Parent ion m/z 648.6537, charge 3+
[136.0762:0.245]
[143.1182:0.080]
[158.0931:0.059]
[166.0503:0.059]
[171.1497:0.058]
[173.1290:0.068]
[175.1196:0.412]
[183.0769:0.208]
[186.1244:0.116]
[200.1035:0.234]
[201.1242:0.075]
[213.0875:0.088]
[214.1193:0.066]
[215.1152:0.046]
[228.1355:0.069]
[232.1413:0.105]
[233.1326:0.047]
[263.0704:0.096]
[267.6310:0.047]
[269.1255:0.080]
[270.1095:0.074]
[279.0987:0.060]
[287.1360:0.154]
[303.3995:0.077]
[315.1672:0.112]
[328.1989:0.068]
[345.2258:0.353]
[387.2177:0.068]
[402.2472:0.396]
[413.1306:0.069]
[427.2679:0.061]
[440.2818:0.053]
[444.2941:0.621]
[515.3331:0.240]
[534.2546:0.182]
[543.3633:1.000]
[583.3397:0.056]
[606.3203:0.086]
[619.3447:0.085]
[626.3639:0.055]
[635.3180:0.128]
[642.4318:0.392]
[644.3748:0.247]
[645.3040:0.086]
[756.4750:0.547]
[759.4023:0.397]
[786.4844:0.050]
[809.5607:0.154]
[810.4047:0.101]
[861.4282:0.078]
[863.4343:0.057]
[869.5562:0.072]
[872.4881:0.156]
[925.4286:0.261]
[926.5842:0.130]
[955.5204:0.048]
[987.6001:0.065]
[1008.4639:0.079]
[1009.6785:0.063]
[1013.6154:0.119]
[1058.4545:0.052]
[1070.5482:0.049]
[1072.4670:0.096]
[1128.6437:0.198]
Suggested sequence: RVMM[Oxidation]LYDM[Oxidation]LDELGIGR 95%; else RVM[Oxidation]MLYDM[Oxidation]LDELGIGR 5%
These differ only in where the modification sits.
Elemental formula: C82H138N22O26S3
Calculated monoisotopic mass: 1942.9315 Da
Precursor error: +4.0 ppm
Intensity explained: 41%
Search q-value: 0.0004
Taxon: Methanococcus maripaludis
Observed mass: 1942.939 Da
Order not fixed by the main ion series: R1-M3, L5-Y6
Peak assignments (top candidate): 136.0762 -> immonium Y, 158.0931 -> y1-NH3, 175.1196 -> y1, 215.1152 -> y2-NH3, 228.1355 -> int. GIG, 232.1413 -> y2, 267.6310 -> b4++, 315.1672 -> b5-H2O++, 328.1989 -> y3-NH3, 345.2258 -> y3, 387.2177 -> b3, 402.2472 -> y4, 515.3331 -> y5, 534.2546 -> b4, 583.3397 -> b5-CH4SO, 626.3639 -> y6-H2O, 644.3748 -> y6, 759.4023 -> y7, 810.4047 -> b6, 861.4282 -> b7-CH4SO, 872.4881 -> y8, 925.4286 -> b7, 955.5204 -> y9-CH4SO, 1008.4639 -> b8-CH4SO, 1070.5482 -> y10-CH4SO, 1072.4670 -> b8

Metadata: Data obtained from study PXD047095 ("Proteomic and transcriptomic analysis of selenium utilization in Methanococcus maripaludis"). Sample: Methanococcus maripaludis. The study asks which genes and proteins of the methanogenic archaeon Methanococcus maripaludis respond to selenium supply. Five replicate cultures grown with selenite (culture 0) were serially passaged eight times in selenium-free medium (cultures 1 to 8), and the proteome and transcriptome of selenium-adequate and selenium-depleted cells were compared. Selenium sources and putative transporter mutants were further tested with a reporter strain. Sample details: strain: JJ (DSM 2067); genome: CP026606; material: cells; medium: McSe medium. Proteins were subjected to digestion with trypsin. Spectra were acquired by HCD fragmentation; the instrument was Q Exactive.